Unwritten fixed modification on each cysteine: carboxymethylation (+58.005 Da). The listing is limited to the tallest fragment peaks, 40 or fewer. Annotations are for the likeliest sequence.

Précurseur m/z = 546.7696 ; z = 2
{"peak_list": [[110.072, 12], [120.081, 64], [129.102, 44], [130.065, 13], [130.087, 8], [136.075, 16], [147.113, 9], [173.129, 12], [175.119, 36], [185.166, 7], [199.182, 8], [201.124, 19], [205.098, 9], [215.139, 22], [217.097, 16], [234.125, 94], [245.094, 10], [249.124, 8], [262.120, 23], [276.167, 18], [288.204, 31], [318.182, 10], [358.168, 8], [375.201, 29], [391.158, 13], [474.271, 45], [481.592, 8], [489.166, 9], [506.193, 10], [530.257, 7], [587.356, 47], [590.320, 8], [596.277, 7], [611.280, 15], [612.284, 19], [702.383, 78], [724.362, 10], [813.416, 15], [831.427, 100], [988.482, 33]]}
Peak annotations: y1 175.119, y3 375.201, y4 474.271, y5 587.356, y6 702.383, y7 831.427, b2 262.120, b4 506.193, y7-H2O 813.416, b2-NH3 245.094, b4-NH3 489.166, a2 234.125, Imm-F 120.081
Proposed peptides:
  NFEDIVAER 0.99
Modified residues: none | Monoisotopic mass: 1091.5247 Da | Bond coverage: 6 of 8 | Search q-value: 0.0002 | Source protein: CWF19-like protein 2 (CWF19L2, Q2TBE0) | Protein positions: 250-258 | Species: Homo sapiens | Neutral mass: 1091.525 Da | Order not shown by the fragments: N1-F2, A7-E8

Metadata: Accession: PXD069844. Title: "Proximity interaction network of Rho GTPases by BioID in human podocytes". The sample under study is from Homo sapiens. BioID proximity labelling in immortalized human podocytes with BirA-tagged RhoA, Rac1 and Cdc42 baits. Baits cover wild-type, nucleotide-free and constitutively active forms to map interactors of each nucleotide state. Sample details: material: immortalized podocytes, streptavidin pulldown; treatment: BioID bait Rac1; genotype: wild type. Enzymatic digestion was performed using trypsin. The instrument used was Orbitrap Fusion.